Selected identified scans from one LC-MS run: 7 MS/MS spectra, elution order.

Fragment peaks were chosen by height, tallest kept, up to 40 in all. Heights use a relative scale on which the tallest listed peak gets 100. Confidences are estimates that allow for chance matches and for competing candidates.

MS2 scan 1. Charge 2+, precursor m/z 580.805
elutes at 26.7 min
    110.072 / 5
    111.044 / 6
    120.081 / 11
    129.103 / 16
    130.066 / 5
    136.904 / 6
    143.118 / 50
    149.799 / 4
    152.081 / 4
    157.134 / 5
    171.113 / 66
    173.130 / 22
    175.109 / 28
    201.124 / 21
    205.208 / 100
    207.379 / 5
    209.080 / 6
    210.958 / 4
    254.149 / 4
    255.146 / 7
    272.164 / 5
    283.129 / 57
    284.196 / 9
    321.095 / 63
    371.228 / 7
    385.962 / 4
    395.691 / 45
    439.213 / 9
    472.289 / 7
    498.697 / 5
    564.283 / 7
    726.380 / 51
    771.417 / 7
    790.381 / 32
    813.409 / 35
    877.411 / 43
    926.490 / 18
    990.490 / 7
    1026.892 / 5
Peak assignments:
y4 564.283
y6 +PE 790.381
y6++ 395.691
y7 +S 877.411
y7++ 439.213
y8 +I 990.490
b2 +VA 171.113
b3 +I 284.196
b4 +S 371.228
y6-CH4SO 726.380
y7-CH4SO 813.409
a2 143.118
Leading candidate: VAISPEM(ox)IER
Probability: 90%
PTMs: oxidation on M7; Formula: C49H85N13O17S; Order not fixed by the main ion series: V1-A2, P5-E6, M7-R10

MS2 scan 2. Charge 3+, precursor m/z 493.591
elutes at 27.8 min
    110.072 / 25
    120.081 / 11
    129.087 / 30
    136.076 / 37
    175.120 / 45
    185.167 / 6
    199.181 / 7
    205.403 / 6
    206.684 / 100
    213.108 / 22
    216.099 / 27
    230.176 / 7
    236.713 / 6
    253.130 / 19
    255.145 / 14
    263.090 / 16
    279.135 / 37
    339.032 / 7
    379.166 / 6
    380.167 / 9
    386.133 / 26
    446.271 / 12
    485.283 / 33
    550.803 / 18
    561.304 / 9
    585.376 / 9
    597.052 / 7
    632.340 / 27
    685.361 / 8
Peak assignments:
y1 +R 175.120
y8++ 485.283
y9++ +M 550.803
y10++ +Y 632.340
b2 +TN 216.099
b3 +Y 379.166
Imm-H 110.072
Imm-Y 136.076
Leading candidate: TNYMSTLSHLRR
Probability: 90%
PTMs: none; Formula: C62H103N21O19S; Order not fixed by the main ion series: T1-N2, S5-R11

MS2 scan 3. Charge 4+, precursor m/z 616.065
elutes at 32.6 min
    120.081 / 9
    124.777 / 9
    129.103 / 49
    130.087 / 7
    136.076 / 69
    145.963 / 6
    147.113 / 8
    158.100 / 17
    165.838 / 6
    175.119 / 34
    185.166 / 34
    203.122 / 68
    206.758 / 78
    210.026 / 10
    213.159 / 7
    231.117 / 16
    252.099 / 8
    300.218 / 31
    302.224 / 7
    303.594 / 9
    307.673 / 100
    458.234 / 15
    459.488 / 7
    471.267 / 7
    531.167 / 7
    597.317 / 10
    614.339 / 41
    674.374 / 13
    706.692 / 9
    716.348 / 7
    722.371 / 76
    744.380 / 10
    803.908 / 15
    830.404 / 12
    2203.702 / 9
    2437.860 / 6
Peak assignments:
y1 +R 175.119
y3+++ +GR 130.087
y5 +PE 614.339
y5++ 307.673
y8++ +VID 471.267
y13++ 722.371
y14++ +Y 803.908
y19+++ 706.692
y20+++ +L 744.380
b2 +MV 231.117
y5-NH3 597.317
a2 203.122
internal VL-CO 185.166
internal VL 213.159
Imm-Y 136.076
Leading candidate: MVLNGPDKYPGANYVIDPEGRR
Probability: 90%
PTMs: none; Formula: C108H169N31O33S; Order not fixed by the main ion series: M1-V2, N4-K8, P10-Y14, V15-D17, P18-E19, G20-R21

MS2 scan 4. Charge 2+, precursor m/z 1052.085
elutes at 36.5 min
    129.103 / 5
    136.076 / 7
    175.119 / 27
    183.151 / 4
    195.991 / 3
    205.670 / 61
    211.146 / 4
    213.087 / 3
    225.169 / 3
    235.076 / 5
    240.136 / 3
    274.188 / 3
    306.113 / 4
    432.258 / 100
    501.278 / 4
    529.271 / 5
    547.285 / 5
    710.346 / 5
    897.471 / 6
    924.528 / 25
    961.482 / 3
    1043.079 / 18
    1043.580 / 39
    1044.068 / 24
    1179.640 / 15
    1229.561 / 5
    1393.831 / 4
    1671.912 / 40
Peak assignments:
y1 +R 175.119
y2 +V 274.188
y4 +GT 432.258
y5 +D 547.285
y6 +Y 710.346
y10 1179.640
b8 924.528
b12 1393.831
b14 +YD 1671.912
y5-H2O 529.271
parent-H2O++ 1043.079
parent-NH3++ 1043.580
Imm-Y 136.076
Leading candidate: RLINALQDLKVEYDGTVR
Probability: 90%
PTMs: none; Formula: C92H155N27O29; Order not fixed by the main ion series: R1-D8, L9-E12, G15-T16

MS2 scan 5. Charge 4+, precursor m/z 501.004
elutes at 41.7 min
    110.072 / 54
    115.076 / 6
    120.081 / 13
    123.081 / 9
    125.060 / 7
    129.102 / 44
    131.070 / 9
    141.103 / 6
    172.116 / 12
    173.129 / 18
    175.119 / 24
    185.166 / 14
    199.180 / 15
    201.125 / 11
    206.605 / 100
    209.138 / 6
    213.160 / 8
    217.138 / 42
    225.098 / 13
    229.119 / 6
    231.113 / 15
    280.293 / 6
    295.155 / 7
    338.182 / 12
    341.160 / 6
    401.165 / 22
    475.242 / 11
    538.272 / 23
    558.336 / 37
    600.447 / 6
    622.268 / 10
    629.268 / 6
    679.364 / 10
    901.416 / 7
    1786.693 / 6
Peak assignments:
y1 +R 175.119
y2 +Y 338.182
y3 +H 475.242
y4 +M(ox) 622.268
y7-CH4SO 901.416
a2 217.138
Imm-H 110.072
Leading candidate: MLLSHVELIDDIM(ox)HYR
Probability: 85%
Runners-up: M(ox)LLSHVELIDDIMHYR (5%)
PTMs: oxidation on M13; Formula: C88H141N23O26S2; Order not fixed by the main ion series: M1-I12

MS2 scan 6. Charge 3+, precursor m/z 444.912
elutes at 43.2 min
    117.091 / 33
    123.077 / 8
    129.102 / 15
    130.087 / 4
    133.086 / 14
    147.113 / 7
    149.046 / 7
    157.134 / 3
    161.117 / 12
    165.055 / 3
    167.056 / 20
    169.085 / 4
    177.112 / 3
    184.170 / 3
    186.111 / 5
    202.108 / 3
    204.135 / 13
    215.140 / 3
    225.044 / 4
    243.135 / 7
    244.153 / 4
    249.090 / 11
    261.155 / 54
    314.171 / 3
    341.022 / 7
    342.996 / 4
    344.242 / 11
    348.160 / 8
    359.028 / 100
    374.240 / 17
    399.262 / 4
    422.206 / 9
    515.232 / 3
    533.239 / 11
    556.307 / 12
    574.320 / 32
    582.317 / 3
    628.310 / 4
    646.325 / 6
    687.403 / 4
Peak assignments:
y1 +K 147.113
y2 +G 204.135
y3 +G 261.155
y4 +I 374.240
y6 +EA 574.320
y7 +I 687.403
b2 +M(ox)T 249.090
b3 +V 348.160
b5 +GQ 533.239
b6 +L 646.325
y1-H2O 129.102
y1-NH3 130.087
y6-H2O 556.307
b5-H2O 515.232
b6-H2O 628.310
internal IEA 314.171
Leading candidate: M(ox)TVGQLIEAIGGK
Probability: 99%
PTMs: oxidation on M1; Formula: C57H101N15O19S; Order not fixed by the main ion series: M1-T2, G4-Q5, E8-A9

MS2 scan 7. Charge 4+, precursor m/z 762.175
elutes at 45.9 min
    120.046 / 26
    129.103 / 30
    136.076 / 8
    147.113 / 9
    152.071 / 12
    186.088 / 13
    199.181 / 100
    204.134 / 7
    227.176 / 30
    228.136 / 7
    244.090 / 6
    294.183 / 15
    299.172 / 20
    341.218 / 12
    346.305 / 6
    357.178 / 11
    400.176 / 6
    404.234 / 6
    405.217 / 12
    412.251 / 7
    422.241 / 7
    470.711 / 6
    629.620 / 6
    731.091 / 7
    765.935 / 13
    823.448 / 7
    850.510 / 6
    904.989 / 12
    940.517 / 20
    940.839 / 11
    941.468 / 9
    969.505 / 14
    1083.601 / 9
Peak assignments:
y1 +K 147.113
y2 +F 294.183
y3 +Q 422.241
y14++ 765.935
y15++ +D 823.448
y16++ +Y 904.989
y17++ +E 969.505
y25+++ 940.517
b2 +LI 227.176
b3 +N 341.218
b4 +A 412.251
y1-H2O 129.103
y3-NH3 405.217
a2 199.181
internal NA 186.088
internal IN 228.136
internal INA 299.172
internal LQD 357.178
Imm-Y 136.076
Leading candidate: LINALQDLKVEYDGTVRSPEGIIVQFK
Probability: 90%
PTMs: none; Formula: C138H225N35O42; Order not fixed by the main ion series: L5-V10, G14-V24

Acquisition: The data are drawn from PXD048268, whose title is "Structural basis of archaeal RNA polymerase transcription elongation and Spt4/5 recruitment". The origin of the sample is Pyrococcus furiosus. Structure-function study of archaeal RNA polymerase and Spt4/5 in Pyrococcus furiosus. Affinity purification-mass spectrometry compared His-tagged RNA polymerase (rpoD-tagged strain) pulldowns with a His-tag-only control strain to identify interacting proteins, four replicates each. Sample details: material: His-tag affinity eluate from cell lysate; genotype: His-tagged rpoD (RNA polymerase subunit D); treatment: pulldown bait: His-tagged RNA polymerase; time: 12 hours growth; medium: half-strength SME with yeast extract, peptone, pyruvate; setting: 95 °C, anaerobic. The digest was prepared with trypsin. Spectrometer: Q Exactive HF.